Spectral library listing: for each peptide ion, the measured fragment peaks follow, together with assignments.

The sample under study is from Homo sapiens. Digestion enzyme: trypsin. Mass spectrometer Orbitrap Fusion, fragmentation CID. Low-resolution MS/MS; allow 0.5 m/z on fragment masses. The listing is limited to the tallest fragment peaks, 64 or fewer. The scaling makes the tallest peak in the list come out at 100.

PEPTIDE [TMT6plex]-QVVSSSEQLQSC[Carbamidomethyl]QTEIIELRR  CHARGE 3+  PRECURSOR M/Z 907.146
358.27 (rel. 18) (b1+)
359.26 (rel. 25)
376.27 (rel. 17)
400.61 (rel. 12)
457.27 (rel. 22) (b2+)
555.30 (rel. 10) (y4-H2O+)
556.37 (rel. 34) (b3+)
643.36 (rel. 11) (b4+)
695.37 (rel. 20)
696.36 (rel. 11)
702.33 (rel. 13)
703.30 (rel. 9)
730.25 (rel. 11) (b5+)
789.31 (rel. 9)
799.42 (rel. 12) (y6+)
817.28 (rel. 10) (b6+)
824.33 (rel. 12)
825.48 (rel. 9)
871.10 (rel. 17)
875.36 (rel. 18)
876.89 (rel. 20)
878.43 (rel. 10)
879.29 (rel. 9)
880.67 (rel. 12)
885.79 (rel. 39)
887.56 (rel. 30) (y14++ or b14-H2O++)
891.50 (rel. 15)
895.42 (rel. 19)
898.26 (rel. 19)
946.31 (rel. 18) (b7+)
990.45 (rel. 11)
1012.27 (rel. 9)
1025.31 (rel. 9)
1039.58 (rel. 10)
1074.10 (rel. 28)
1075.25 (rel. 11)
1082.19 (rel. 13)
1083.07 (rel. 25)
1111.27 (rel. 11)
1112.44 (rel. 16)
1119.41 (rel. 13)
1131.62 (rel. 11)
1132.37 (rel. 41) (y19++)
1181.79 (rel. 64) (y20++)
1187.30 (rel. 16)
1188.22 (rel. 11)
1237.47 (rel. 12)
1245.89 (rel. 20)
1258.36 (rel. 10)
1259.49 (rel. 21)
1265.01 (rel. 10)
1272.80 (rel. 30)
1273.55 (rel. 40) (b20++)
1281.73 (rel. 100)
1282.59 (rel. 71)
1315.45 (rel. 9)
1316.56 (rel. 9)
1387.56 (rel. 11)
1388.60 (rel. 11)
1438.67 (rel. 15)
1454.73 (rel. 18)
1455.72 (rel. 57)
1456.67 (rel. 11)
1656.90 (rel. 16)
Conf.: high, 99%

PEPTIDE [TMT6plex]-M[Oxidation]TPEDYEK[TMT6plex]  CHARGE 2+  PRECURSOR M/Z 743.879
376.25 (rel. 2) (y1+)
668.51 (rel. 11) (y3+)
690.23 (rel. 4)
702.83 (rel. 3)
708.35 (rel. 2)
711.16 (rel. 2)
712.05 (rel. 100)
721.80 (rel. 2)
722.59 (rel. 1)
725.89 (rel. 1)
734.86 (rel. 4) (prec-H2O++)
755.23 (rel. 4)
783.27 (rel. 1)
819.23 (rel. 5) (b5+)
1009.19 (rel. 4) (y6+)
1110.18 (rel. 1)
1111.18 (rel. 1)
Conf.: high, 99%

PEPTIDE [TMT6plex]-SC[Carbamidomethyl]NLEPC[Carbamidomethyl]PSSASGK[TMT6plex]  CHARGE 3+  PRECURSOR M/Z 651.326
230.21 (rel. 2)
258.14 (rel. 3)
325.24 (rel. 1)
330.73 (rel. 2)
352.91 (rel. 2)
376.48 (rel. 4)
408.85 (rel. 2)
417.38 (rel. 4)
423.06 (rel. 8)
431.98 (rel. 22) (y7++)
433.34 (rel. 19) (y2+)
434.62 (rel. 2)
442.22 (rel. 2)
493.18 (rel. 1)
511.31 (rel. 2)
519.28 (rel. 1)
520.30 (rel. 30) (y3+)
521.33 (rel. 5) (y3+ iso1)
542.48 (rel. 4)
546.26 (rel. 3)
551.42 (rel. 18) (y9-H2O++)
559.67 (rel. 2)
560.60 (rel. 100) (y9++)
573.34 (rel. 2)
582.20 (rel. 4)
591.38 (rel. 12) (y4+)
592.46 (rel. 2) (y4+ iso1)
597.68 (rel. 7)
618.33 (rel. 3)
619.40 (rel. 2)
620.64 (rel. 2)
624.96 (rel. 5) (y10++)
628.80 (rel. 4)
629.96 (rel. 4)
633.48 (rel. 3)
637.92 (rel. 6) (b9++)
639.50 (rel. 14)
642.35 (rel. 3)
663.65 (rel. 5)
672.45 (rel. 5)
678.32 (rel. 4) (y5+)
687.18 (rel. 3)
699.06 (rel. 2)
704.33 (rel. 6) (b4+)
708.01 (rel. 34) (b11-H2O++)
716.92 (rel. 6) (b11++)
746.87 (rel. 2)
751.47 (rel. 4)
760.16 (rel. 8) (b12++)
760.82 (rel. 7)
779.63 (rel. 1)
780.29 (rel. 1)
807.29 (rel. 4)
808.37 (rel. 1)
832.53 (rel. 6)
833.29 (rel. 64) (b5+)
834.41 (rel. 16) (b5+ iso1)
844.24 (rel. 2)
862.25 (rel. 9) (y7+)
863.50 (rel. 3)
1090.15 (rel. 13)
1091.32 (rel. 6)
1119.20 (rel. 3)
1120.21 (rel. 1)
Conf.: high, 99%

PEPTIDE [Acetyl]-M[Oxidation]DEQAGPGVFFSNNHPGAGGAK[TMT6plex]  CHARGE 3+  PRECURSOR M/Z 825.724
373.15 (rel. 4)
376.27 (rel. 5) (y1+)
434.13 (rel. 4) (b3+)
519.38 (rel. 3) (y9++)
562.25 (rel. 4) (b4+)
576.48 (rel. 5)
615.23 (rel. 6)
619.96 (rel. 20) (y11++)
633.36 (rel. 32) (b5+)
681.43 (rel. 6)
690.22 (rel. 8) (b6+)
691.29 (rel. 4) (b6+ iso1)
693.46 (rel. 22) (y12++)
724.01 (rel. 3)
751.84 (rel. 3)
756.97 (rel. 6)
758.38 (rel. 4)
760.14 (rel. 2)
761.14 (rel. 2)
762.70 (rel. 17) (y21+++)
766.99 (rel. 67) (y13++)
769.05 (rel. 3)
772.10 (rel. 7)
773.29 (rel. 4)
774.83 (rel. 2)
783.11 (rel. 4)
784.70 (rel. 3)
786.19 (rel. 5)
789.40 (rel. 3)
790.28 (rel. 5)
793.71 (rel. 18)
797.45 (rel. 2)
798.21 (rel. 5)
799.18 (rel. 8)
801.56 (rel. 2)
804.14 (rel. 37)
805.78 (rel. 3)
807.36 (rel. 9) (y14-H2O++)
809.63 (rel. 6)
810.92 (rel. 6)
811.95 (rel. 3)
813.08 (rel. 3)
814.04 (rel. 5)
816.78 (rel. 11) (y14++)
844.27 (rel. 3) (b8+)
870.27 (rel. 3)
884.60 (rel. 3)
893.14 (rel. 27)
893.83 (rel. 29) (b16++ or y16++)
897.01 (rel. 2)
913.08 (rel. 4)
915.20 (rel. 3)
922.12 (rel. 100) (y17++)
937.21 (rel. 2)
943.19 (rel. 14) (b9+)
944.29 (rel. 4) (b9+ iso1)
957.37 (rel. 35) (y18++)
958.23 (rel. 3)
1012.76 (rel. 5)
1021.49 (rel. 14) (y19++)
1041.65 (rel. 6)
1090.17 (rel. 5)
1143.87 (rel. 3)
1492.76 (rel. 3)
Conf.: high, 99%